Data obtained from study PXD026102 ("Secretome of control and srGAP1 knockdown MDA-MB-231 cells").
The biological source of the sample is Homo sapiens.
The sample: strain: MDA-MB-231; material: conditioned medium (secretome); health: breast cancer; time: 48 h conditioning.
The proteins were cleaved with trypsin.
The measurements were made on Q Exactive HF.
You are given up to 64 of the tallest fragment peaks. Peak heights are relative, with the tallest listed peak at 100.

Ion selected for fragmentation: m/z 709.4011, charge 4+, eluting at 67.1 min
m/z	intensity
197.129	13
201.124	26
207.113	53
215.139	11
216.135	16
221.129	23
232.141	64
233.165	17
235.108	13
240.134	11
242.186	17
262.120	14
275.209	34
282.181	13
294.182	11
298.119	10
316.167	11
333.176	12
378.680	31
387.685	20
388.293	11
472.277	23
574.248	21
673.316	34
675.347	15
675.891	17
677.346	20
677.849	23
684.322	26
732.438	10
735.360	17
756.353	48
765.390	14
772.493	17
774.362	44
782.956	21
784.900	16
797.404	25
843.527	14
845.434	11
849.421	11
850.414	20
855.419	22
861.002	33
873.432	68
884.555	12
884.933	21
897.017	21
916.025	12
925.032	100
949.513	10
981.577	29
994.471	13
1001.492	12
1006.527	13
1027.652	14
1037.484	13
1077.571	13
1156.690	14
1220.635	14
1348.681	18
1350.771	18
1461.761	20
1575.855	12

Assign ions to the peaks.
275.209 [y2], 388.293 [y3], 772.493 [y7], 843.527 [y8], 1027.652 [y10], 1156.690 [y11], 1350.771 [y12], 675.891 [y12(2+)], 732.438 [y13(2+)], 782.956 [y14(2+)], 861.002 [y16(2+)], 925.032 [y18(2+)], 981.577 [y19(2+)], 216.135 [b2], 574.248 [b5], 673.316 [b6], 774.362 [b7], 387.685 [b7(2+)], 873.432 [b8], 916.025 [y18-18(2+)], 756.353 [b7-18], 378.680 [b7-18(2+)], 855.419 [b8-18], 677.346 [b14-18(2+)], 677.849 [b14-17(2+)], 845.434 [a8], 197.129 [int TL-18], 201.124 [int VT], 215.139 [int TL], 242.186 [int LK]

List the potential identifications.
SKDDQVTVIGAGVTLH[+57.0215]EALAAAELLKK
Assignment confidence: 0.90

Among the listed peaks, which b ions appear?
b2, b5, b6, b7 and b8.

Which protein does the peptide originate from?
Transketolase (TKT, P29401), residues 498 to 524.